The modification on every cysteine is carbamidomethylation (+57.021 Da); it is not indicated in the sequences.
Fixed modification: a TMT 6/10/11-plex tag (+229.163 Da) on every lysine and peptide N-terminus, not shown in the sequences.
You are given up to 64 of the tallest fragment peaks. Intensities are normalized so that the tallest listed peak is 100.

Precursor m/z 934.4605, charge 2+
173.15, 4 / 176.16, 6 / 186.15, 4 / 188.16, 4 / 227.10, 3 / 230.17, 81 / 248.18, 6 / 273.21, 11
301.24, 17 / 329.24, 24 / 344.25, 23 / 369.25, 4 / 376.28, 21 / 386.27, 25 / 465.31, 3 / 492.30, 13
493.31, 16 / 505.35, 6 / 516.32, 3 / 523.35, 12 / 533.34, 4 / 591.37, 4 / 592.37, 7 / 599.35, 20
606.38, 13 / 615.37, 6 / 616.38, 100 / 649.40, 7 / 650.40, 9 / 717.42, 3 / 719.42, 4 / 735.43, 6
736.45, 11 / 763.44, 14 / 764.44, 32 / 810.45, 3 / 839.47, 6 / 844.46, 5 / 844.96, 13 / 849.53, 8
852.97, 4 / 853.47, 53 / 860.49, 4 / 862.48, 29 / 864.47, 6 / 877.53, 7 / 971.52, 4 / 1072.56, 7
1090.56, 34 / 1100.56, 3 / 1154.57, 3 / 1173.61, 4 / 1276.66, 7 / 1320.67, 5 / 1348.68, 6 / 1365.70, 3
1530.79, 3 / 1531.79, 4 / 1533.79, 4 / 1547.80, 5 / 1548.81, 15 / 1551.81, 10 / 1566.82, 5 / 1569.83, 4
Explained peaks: 616.38 = b3-H3PO4, 230.17 = whole tag, 1090.56 = y7-CH4SO, 386.27 = b1, 376.28 = y1, 606.38 = y3-CH4SO, 523.35 = y2, 864.47 = y5-CH4SO, 505.35 = a2, 533.34 = b2, 971.52 = b6-H3PO4, 516.32 = b2-NH3, 1154.57 = y7, 1100.56 = b7-H3PO4
Best candidate: RFT[Phospho]PEEEM[Oxidation]FK
Match probability: 0.99
Modified residues: phosphorylation on T3 and oxidation on M8 | Calculated monoisotopic mass: 1866.8993 Da | Cleavages seen: 5 of 9 | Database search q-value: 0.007 | Protein match: Ankyrin-2 (Ank2, Q8C8R3) | Position in protein: 2540-2549 | Measured neutral mass: 1866.906 Da

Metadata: The sample was taken from Mus musculus. Sample details: material: cultured cortical neurons; time: 14-15 days in vitro; medium: Basal Medium Eagle with B-27, FBS, glucose, L-glutamine; extract: phosphopeptide enrichment; mixed conditions: control vector (channels 126-128C) and Slk knockdown shRNA (channels 129N-131). enzyme=trypsin. Spectra were recorded on Q Exactive using HCD fragmentation.